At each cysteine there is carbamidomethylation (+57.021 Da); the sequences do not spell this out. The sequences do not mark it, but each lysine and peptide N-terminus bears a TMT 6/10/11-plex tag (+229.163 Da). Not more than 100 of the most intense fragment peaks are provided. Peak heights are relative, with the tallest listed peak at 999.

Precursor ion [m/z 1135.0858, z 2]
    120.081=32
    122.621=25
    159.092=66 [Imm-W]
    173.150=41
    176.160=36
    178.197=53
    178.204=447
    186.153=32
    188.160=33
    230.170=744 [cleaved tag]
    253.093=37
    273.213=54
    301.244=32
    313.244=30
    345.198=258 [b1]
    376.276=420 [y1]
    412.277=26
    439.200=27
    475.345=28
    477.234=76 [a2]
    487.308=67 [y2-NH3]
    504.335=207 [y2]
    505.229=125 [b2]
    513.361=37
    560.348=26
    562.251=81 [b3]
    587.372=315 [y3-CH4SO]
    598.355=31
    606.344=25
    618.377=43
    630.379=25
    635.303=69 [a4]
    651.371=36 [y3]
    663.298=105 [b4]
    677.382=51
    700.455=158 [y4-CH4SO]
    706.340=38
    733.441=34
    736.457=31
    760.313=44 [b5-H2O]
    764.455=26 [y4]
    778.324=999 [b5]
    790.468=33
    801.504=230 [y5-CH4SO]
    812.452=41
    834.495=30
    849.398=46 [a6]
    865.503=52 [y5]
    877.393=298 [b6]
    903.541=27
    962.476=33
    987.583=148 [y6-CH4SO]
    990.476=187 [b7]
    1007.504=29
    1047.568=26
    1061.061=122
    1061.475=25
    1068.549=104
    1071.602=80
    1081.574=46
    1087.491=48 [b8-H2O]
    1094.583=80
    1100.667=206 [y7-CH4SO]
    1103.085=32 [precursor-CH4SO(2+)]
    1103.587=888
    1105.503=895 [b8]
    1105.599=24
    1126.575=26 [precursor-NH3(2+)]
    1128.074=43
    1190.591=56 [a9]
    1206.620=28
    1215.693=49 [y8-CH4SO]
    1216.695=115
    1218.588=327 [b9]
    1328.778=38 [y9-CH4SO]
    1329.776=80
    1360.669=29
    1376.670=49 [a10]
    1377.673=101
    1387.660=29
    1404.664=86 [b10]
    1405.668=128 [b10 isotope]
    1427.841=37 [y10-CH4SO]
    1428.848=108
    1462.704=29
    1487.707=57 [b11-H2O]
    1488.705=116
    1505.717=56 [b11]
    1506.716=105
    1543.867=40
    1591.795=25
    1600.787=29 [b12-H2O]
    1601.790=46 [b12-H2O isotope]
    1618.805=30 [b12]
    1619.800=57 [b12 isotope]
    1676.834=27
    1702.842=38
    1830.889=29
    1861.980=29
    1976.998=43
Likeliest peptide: DCGTDVLDLWTLM(ox)QK (99%)
Mods: oxidation on M13 | Share of listed intensity explained: 64% | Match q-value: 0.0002 | From protein: Isoamyl acetate-hydrolyzing esterase 1 homolog (Iah1, Q9DB29) | Residues: 172-186 | Measured neutral mass: 2268.157 Da | Order not fixed by the main ion series: none

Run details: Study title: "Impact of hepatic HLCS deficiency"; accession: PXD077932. The biological material was derived from Mus musculus. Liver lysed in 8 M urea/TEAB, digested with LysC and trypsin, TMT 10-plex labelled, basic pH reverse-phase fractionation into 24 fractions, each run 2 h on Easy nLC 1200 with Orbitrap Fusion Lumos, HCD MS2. The sample: run type: fraction series; material: liver; genotype: Hlcs floxed; time: 24 h fasted; tmt mix: eGFP-injected control and iCre-injected Hlcs liver knockout; fraction: 4. The proteins were cleaved with trypsin. MS instrument: Orbitrap Fusion Lumos | fragmentation: HCD.